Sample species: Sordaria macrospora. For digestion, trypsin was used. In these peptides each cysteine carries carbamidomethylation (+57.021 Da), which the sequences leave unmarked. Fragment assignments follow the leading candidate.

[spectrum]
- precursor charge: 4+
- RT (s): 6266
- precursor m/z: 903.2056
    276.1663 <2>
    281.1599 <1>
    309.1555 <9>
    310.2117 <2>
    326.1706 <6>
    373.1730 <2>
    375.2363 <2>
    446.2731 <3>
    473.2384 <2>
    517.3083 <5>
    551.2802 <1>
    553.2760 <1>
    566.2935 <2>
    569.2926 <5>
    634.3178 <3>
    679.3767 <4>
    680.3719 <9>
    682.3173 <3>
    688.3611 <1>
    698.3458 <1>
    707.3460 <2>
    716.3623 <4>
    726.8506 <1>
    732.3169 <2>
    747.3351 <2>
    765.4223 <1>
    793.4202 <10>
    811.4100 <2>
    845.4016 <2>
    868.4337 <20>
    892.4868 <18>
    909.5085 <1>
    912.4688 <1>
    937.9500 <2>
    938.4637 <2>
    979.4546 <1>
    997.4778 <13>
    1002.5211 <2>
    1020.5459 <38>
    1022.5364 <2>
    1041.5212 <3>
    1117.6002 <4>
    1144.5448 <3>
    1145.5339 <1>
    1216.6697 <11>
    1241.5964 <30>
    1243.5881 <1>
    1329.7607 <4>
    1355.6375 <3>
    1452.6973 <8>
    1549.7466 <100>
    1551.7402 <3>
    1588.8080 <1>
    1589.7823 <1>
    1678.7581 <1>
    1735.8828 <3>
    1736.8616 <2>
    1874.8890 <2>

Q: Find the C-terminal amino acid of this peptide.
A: Arginine, symbol R.

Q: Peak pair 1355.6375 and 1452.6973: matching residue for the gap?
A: Subtraction gives 97.0598, which matches the residue mass of proline (P) (97.0528).

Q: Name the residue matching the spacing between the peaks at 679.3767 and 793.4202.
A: The two peaks differ by 114.0435; this matches asparagine (N), residue mass 114.0429.

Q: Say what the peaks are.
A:
- 276.1663: y2
- 375.2363: y3
- 446.2731: y4
- 517.3083: y5
- 680.3719: y6
- 811.4100: y7
- 868.4337: y8
- 997.4778: y9
- 1144.5448: y10
- 1241.5964: y11
- 1355.6375: y12
- 1452.6973: y13
- 726.8506: y13²⁺
- 1549.7466: y14
- 937.9500: y17²⁺
- 566.2935: b5
- 679.3767: b6
- 793.4202: b7
- 892.4868: b8
- 1020.5459: b9
- 1117.6002: b10
- 1216.6697: b11
- 1329.7607: b12
- 765.4223: a7
- 309.1555: internal-PPN
- 310.2117: internal-PVL
- 326.1706: internal-PVE
- 373.1730: internal-LGSD
- 473.2384: internal-FPVE
- 553.2760: internal-PPNPF
- 569.2926: internal-PVLGSD
- 634.3178: internal-PVEPPN
- 682.3173: internal-PPNPFE

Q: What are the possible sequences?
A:
#1 SLIHDLNVQPVLGSDFPVEPPNPFEGMYAAVTR - 99%

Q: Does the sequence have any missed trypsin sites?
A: There are none.